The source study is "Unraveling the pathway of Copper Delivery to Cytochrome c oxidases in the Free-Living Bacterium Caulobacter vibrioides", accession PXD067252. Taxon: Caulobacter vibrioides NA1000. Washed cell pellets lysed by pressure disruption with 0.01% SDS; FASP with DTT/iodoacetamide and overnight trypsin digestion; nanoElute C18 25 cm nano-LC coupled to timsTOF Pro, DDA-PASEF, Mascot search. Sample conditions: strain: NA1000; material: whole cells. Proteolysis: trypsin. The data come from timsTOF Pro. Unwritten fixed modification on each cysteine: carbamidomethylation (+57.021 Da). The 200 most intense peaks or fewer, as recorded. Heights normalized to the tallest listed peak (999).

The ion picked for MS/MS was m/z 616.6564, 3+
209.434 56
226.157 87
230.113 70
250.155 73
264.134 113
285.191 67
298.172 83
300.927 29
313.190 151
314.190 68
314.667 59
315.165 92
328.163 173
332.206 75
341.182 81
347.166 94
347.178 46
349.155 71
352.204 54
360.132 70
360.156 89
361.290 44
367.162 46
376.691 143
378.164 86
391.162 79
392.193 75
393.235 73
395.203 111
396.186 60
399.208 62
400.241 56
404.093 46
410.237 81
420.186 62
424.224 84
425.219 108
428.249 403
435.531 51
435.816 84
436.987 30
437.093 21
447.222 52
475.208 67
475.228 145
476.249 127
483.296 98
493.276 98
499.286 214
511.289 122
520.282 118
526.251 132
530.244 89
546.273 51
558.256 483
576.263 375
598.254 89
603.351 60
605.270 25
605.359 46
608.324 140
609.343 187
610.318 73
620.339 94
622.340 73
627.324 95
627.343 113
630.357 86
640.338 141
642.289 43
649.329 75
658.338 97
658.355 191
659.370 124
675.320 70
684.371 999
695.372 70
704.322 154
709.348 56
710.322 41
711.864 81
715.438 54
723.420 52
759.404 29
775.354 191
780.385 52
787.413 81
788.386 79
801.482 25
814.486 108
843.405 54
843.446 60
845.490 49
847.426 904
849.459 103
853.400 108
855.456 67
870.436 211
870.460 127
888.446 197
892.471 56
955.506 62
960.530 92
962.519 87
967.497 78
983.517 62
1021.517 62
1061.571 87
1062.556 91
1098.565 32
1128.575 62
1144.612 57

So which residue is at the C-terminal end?
K, lysine.

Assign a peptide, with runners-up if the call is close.
QAIPTFETIYGQAPSPK (confidence 99%)

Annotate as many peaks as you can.
y2-H2O	226.157
a3	285.191
b3	313.190
int(TFE-H2O)	360.156
int(TFE)	378.164
b4	410.237
int(YGQA)	420.186
y8(2+)	424.224
y4	428.249
a5	483.296
b5-H2O	493.276
y5	499.286
b5	511.289
int(PTFET)	576.263
y6-H2O	609.343
y6-NH3	610.318
y6	627.343
a6	630.357
b6-H2O	640.338
b6	658.355
y7	684.371
a7	759.404
b7	787.413
y8	847.426
b8-H2O	870.436
b8	888.446
y9	960.530
b9-H2O	983.517
y10	1061.571

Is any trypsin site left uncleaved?
Missed sites: 0.